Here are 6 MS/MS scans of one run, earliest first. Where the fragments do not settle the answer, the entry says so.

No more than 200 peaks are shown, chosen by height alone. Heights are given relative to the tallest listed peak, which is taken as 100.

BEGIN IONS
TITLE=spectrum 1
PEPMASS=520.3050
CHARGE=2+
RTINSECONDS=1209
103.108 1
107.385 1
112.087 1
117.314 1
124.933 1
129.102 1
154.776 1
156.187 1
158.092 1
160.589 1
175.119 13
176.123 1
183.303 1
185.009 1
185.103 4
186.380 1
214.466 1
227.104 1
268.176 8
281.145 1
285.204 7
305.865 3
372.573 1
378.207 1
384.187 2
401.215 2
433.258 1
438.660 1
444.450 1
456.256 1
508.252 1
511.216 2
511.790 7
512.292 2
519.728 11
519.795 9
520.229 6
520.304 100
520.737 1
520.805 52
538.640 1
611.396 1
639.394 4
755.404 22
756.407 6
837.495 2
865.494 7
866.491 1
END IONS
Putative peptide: KRPSGIPER
ID confidence: good
Formula: C44H78N16O13
Backbone bonds with an ion: 4 of 8
Peak annotations: 112.087 is imm. R-NH3 | 158.092 is y1-NH3 | 175.119 is y1 | 176.123 is y1 iso1 | 227.104 is internal PE | 268.176 is b2-NH3 | 285.204 is b2 | 378.207 is y7^2+ | 384.187 is y3-NH3 | 401.215 is y3 | 456.256 is y8^2+ | 511.790 is p-NH3^2+ | 512.292 is p-NH3^2+ iso1 | 520.304 is p^2+ | 520.805 is p^2+ iso1 | 611.396 is a6 | 639.394 is b6 | 755.404 is y7 | 756.407 is y7 iso1 | 837.495 is a8 | 865.494 is b8 | 866.491 is b8 iso1

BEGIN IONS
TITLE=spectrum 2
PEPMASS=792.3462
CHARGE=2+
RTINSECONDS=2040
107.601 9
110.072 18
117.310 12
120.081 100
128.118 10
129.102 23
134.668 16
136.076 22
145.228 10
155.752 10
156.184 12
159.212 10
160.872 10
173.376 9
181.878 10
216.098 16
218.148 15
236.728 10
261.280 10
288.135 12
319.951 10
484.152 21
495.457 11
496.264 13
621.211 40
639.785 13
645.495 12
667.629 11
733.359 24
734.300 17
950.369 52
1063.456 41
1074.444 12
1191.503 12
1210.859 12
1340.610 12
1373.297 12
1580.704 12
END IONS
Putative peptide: GTFSQLSELHC[+119.0041]DK
ID confidence: tentative
Peak annotations: 110.072 is imm. H | 120.081 is imm. F | 129.102 is y1-H2O | 216.098 is internal SQ | 288.135 is b3-H2O | 484.152 is y3 | 621.211 is y4 | 639.785 is y10^2+ | 734.300 is y5 | 950.369 is y7 | 1063.456 is y8 | 1191.503 is y9

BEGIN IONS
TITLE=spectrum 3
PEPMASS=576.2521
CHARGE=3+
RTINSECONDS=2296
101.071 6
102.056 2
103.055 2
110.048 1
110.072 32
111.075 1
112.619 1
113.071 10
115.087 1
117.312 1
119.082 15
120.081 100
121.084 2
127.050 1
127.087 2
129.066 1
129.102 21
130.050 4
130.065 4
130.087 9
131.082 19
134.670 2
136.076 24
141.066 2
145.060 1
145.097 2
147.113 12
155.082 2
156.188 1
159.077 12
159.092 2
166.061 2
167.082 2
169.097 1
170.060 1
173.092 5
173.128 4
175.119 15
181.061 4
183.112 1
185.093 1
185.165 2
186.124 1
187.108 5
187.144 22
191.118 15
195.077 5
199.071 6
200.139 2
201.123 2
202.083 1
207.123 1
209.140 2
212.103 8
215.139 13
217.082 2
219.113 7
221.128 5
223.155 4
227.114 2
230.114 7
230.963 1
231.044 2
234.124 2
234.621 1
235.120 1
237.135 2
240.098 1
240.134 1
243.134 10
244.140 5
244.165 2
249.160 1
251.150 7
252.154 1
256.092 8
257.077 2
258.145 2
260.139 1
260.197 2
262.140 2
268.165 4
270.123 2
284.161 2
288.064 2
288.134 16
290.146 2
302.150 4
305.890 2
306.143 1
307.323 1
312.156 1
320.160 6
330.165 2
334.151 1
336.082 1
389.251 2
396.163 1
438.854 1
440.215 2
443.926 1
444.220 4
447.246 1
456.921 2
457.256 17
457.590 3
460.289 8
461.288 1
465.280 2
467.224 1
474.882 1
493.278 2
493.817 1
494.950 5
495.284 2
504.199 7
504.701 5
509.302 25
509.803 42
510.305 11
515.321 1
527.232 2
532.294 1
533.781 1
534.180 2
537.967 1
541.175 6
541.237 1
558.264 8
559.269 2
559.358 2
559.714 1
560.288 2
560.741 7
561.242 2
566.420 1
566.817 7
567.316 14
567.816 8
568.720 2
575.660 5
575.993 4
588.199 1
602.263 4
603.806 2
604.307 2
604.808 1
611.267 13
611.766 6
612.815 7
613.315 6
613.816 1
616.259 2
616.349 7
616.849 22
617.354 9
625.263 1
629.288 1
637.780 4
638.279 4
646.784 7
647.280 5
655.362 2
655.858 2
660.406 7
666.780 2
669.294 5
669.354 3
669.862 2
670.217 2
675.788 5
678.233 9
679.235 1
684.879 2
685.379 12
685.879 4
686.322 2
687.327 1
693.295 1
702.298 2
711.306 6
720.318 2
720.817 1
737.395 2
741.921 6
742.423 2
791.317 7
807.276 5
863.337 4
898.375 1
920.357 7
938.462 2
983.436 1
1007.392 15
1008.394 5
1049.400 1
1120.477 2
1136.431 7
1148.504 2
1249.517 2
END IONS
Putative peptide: GTFATLSELHC[+305.0682]DK
ID confidence: speculative
Peak annotations: 102.056 is imm. E | 110.072 is imm. H | 111.075 is imm. H iso1 | 120.081 is imm. F | 121.084 is imm. F iso1 | 129.102 is y1-H2O | 130.087 is y1-NH3 | 131.082 is a2 | 141.066 is b2-H2O | 147.113 is y1 | 159.077 is b2 | 262.140 is y2 | 288.134 is b3-H2O | 302.150 is internal TFA-H2O | 306.143 is b3 | 312.156 is internal LSE-H2O | 320.160 is internal TFA | 330.165 is internal LSE | 467.224 is internal SELH | 559.714 is y7-H2O^2+ | 568.720 is y7^2+ | 616.259 is y8-H2O^2+ | 625.263 is y8^2+ | 666.780 is y9-H2O^2+ | 670.217 is y3 | 675.788 is y9^2+ | 702.298 is y10-H2O^2+ | 711.306 is y10^2+ | 807.276 is y4 | 920.357 is y5 | 1049.400 is y6 | 1136.431 is y7 | 1249.517 is y8

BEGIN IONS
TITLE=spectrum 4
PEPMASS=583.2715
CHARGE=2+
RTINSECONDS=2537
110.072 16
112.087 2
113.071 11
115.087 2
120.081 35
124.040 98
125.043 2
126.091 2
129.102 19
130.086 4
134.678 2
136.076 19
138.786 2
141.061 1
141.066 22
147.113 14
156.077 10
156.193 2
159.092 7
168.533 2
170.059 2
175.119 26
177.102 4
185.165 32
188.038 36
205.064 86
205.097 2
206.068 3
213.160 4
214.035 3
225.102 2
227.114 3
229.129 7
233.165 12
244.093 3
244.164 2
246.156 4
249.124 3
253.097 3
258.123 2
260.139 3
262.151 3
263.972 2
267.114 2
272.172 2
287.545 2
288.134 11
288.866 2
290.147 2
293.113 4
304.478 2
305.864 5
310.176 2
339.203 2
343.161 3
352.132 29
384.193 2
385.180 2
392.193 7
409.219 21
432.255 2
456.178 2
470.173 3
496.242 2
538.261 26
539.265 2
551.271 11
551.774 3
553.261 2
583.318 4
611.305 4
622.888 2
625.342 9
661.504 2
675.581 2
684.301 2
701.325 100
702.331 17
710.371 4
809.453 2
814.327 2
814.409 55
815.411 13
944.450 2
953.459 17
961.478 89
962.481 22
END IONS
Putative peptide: GM(ox)FLYEYAR
ID confidence: firm
Formula: C54H76N12O15S
Backbone bonds with an ion: 7 of 8
Peak annotations: 112.087 is imm. R-NH3 | 120.081 is imm. F | 136.076 is imm. Y | 141.066 is b2-CH4SO | 175.119 is y1 | 205.064 is b2 | 206.068 is b2 iso1 | 229.129 is y2-NH3 | 246.156 is y2 | 288.134 is b3-CH4SO | 293.113 is internal YE | 352.132 is b3 | 392.193 is y3-NH3 | 409.219 is y3 | 456.178 is internal YEY | 538.261 is y4 | 539.265 is y4 iso1 | 551.271 is p-CH4SO^2+ | 551.774 is p-CH4SO^2+ iso1 | 553.261 is internal FLYE | 684.301 is y5-NH3 | 701.325 is y5 | 702.331 is y5 iso1 | 814.409 is y6 | 815.411 is y6 iso1 | 944.450 is y7-NH3 | 961.478 is y7 | 962.481 is y7 iso1

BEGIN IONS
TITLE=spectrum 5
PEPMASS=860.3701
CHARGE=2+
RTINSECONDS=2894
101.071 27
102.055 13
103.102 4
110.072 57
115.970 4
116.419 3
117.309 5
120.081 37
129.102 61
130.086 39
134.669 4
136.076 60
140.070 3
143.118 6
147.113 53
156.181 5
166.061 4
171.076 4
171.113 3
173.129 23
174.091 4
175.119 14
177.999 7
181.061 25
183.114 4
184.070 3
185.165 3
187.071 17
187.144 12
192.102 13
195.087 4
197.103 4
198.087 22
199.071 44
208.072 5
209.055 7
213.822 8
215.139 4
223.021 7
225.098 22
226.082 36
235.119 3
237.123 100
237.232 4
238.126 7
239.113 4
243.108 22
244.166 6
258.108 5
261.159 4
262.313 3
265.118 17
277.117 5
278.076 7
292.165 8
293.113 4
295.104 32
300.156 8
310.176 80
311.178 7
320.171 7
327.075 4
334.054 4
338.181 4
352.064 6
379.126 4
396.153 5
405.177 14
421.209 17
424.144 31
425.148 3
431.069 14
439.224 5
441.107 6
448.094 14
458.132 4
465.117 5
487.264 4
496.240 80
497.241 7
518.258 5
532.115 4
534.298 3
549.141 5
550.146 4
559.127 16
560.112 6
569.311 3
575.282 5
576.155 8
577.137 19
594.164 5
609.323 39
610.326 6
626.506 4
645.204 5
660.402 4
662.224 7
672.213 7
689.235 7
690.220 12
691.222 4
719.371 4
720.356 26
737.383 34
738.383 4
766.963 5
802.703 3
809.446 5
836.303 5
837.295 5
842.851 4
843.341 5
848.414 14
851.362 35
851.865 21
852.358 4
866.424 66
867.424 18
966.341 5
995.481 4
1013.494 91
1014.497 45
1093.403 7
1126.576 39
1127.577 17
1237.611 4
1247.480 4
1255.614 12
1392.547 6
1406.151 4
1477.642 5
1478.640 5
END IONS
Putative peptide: QNC[+119.0041]ELFEQLGEYK
ID confidence: tentative
Peak annotations: 101.071 is a1 | 102.055 is imm. E | 120.081 is imm. F | 129.102 is y1-H2O | 130.086 is y1-NH3 | 136.076 is imm. Y | 143.118 is internal LG-CO | 147.113 is y1 | 171.113 is internal LG | 187.071 is internal GE | 225.098 is b2-H2O | 226.082 is b2-NH3 | 243.108 is b2 | 258.108 is internal EQ | 261.159 is internal LF | 265.118 is internal EY-CO | 277.117 is internal FE | 292.165 is y2-H2O | 293.113 is internal EY | 300.156 is internal LGE | 310.176 is y2 | 311.178 is y2 iso1 | 334.054 is internal C[+119.0041]E-H2O | 352.064 is internal C[+119.0041]E | 405.177 is internal FEQ | 421.209 is y3-H2O | 448.094 is b3-NH3 | 465.117 is b3 | 496.240 is y4 | 497.241 is y4 iso1 | 518.258 is internal LFEQ | 576.155 is b4-H2O | 577.137 is b4-NH3 | 594.164 is b4 | 609.323 is y5 | 610.326 is y5 iso1 | 689.235 is b5-H2O | 690.220 is b5-NH3 | 691.222 is b5-NH3 iso1 | 719.371 is y6-H2O | 720.356 is y6-NH3 | 737.383 is y6 | 738.383 is y6 iso1 | 836.303 is b6-H2O | 837.295 is b6-NH3 | 848.414 is y7-H2O | 851.362 is p-H2O^2+ | 851.865 is p-H2O^2+ iso1 | 866.424 is y7 | 867.424 is y7 iso1 | 966.341 is b7-NH3 | 995.481 is y8-H2O | 1013.494 is y8 | 1014.497 is y8 iso1 | 1093.403 is b8-H2O | 1126.576 is y9 | 1127.577 is y9 iso1 | 1237.611 is y10-H2O | 1255.614 is y10 | 1392.547 is b11-H2O | 1477.642 is y11 | 1478.640 is y11 iso1

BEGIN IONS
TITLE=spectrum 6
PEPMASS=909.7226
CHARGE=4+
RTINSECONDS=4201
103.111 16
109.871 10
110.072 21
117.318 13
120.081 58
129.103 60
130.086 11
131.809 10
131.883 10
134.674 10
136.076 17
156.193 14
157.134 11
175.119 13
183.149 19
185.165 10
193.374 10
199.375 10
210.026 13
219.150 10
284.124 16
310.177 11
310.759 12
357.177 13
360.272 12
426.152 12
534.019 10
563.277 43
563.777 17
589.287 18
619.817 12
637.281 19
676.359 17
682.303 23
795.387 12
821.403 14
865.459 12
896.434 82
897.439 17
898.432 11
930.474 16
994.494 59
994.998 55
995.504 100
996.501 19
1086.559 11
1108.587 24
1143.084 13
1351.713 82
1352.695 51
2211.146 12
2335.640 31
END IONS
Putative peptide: SGNTFRPEVHLLPPPSEELALNELVTLTC[+119.0041]LAR
ID confidence: speculative
Peak annotations: 110.072 is imm. H | 120.081 is imm. F | 175.119 is y1 | 357.177 is internal LNE | 563.277 is b10^2+ | 563.777 is b10^2+ iso1 | 619.817 is b11^2+ | 637.281 is internal PPPSEE | 676.359 is b12^2+ | 682.303 is y5 | 795.387 is y6 | 865.459 is b16^2+ | 896.434 is y7 | 897.439 is y7 iso1 | 994.494 is b18^2+ | 994.998 is b18^2+ iso1 | 995.504 is y8 | 996.501 is y8 iso1 | 1086.559 is b20^2+ | 1108.587 is y9 | 1351.713 is b12

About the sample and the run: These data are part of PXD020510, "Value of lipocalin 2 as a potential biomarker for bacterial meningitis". Taxon: Homo sapiens. Recorded for this sample: material: cerebrospinal fluid. Proteolysis was carried out with trypsin. MS instrument: Q Exactive HF.